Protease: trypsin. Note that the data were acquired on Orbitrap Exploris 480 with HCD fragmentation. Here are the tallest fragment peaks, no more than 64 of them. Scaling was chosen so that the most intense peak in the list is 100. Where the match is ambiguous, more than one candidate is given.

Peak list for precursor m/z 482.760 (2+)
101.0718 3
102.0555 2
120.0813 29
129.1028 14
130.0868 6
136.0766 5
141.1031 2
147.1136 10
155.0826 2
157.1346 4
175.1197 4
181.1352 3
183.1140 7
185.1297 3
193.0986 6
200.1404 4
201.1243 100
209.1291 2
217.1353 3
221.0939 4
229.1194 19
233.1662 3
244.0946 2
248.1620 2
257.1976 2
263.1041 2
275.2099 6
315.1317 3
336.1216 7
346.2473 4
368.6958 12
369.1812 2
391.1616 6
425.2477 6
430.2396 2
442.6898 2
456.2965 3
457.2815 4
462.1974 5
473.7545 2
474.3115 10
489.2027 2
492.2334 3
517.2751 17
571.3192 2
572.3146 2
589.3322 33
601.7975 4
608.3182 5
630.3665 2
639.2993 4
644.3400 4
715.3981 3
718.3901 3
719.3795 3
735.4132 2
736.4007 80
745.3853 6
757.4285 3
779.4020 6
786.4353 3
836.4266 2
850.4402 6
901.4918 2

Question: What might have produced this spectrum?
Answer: DLFDQAKK
Probability: 99%

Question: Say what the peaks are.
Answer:
ion	m/z
y1	147.1136
y2	275.2099
y3	346.2473
y4	474.3115
y5	589.3322
y6	736.4007
y7(2+)	425.2477
b2	229.1194
y1-H2O	129.1028
y1-NH3	130.0868
y2-H2O	257.1976
y4-H2O	456.2965
y4-NH3	457.2815
y5-H2O	571.3192
y5-NH3	572.3146
y6-H2O	718.3901
y6-NH3	719.3795
a2	201.1243
parent-H2O(2+)	473.7545
int(AK)	200.1404
int(DQ)	244.0946
int(FD)	263.1041
int(DQA)	315.1317
int(FDQ)	391.1616
int(FDQA)	462.1974
imm Q	101.0718
imm F	120.0813

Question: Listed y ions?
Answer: y1, y2, y3, y4, y5, y6 and y7.

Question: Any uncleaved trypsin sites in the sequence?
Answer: Number missed: 1, directly after K7.

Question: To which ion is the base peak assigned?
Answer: The peak at m/z 201.1243 is assigned to a2, which represents the first 2 residues (DL), charge 1+, minus CO.